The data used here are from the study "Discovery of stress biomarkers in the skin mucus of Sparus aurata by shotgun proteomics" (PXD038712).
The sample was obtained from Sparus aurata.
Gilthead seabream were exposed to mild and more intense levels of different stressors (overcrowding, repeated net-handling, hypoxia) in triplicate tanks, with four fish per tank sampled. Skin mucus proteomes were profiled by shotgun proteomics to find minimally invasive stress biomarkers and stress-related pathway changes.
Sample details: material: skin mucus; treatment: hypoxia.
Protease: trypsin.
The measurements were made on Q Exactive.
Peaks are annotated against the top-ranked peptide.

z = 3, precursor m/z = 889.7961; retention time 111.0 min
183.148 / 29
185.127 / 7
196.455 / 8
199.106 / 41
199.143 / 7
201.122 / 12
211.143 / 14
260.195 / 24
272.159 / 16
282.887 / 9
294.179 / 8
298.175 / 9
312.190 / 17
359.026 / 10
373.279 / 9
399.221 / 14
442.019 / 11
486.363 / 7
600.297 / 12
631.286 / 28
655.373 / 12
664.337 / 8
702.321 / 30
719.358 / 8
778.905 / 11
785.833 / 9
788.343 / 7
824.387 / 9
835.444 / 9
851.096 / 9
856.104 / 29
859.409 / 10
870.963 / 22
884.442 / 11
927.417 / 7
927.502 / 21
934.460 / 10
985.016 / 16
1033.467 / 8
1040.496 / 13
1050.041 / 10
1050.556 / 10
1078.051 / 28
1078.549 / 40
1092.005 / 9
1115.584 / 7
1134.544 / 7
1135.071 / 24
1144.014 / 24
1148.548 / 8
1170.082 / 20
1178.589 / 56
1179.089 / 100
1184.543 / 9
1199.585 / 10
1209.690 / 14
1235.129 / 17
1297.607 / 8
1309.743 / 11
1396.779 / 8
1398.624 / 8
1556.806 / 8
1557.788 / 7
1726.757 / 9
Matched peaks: 260.20 y2 +LK; 373.28 y3 +L; 486.36 y4 +L; 1309.74 y11; 655.37 y11 2+; 1396.78 y12 +S; 1556.81 y13 +C(+57.02); 778.91 y13 2+; 835.44 y14 2+ +L; 870.96 y15 2+ +A; 927.50 y16 2+ +L; 985.02 y17 2+ +D; 1078.05 y19 2+ +GE; 1135.07 y20 2+ +N; 1178.59 y21 2+ +S; 1235.13 y22 2+ +I; 856.10 y23 3+ +P; 199.11 b2 +TP; 312.19 b3 +I; 399.22 b4 +S; 1170.08 y21-NH3 2+; 294.18 b3-H2O; 298.18 int. PIS; 1078.55 y19 2+ isotope; 1179.09 y21 2+ isotope
Sequence: TPISNGEDLALC(+57.02)SPPRTENELLLK
Reliability: 99%
Elemental formula: C114H191N31O40S
Calculated mass: 2666.3585 Da
Intensity explained: 56%
Cleavages seen: 15 of 23
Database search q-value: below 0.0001
Protein's organism: Sparus aurata
Measured neutral mass: 2666.366 Da
Residues whose order the peaks leave open: G6-E7, P14-E20, L23-K24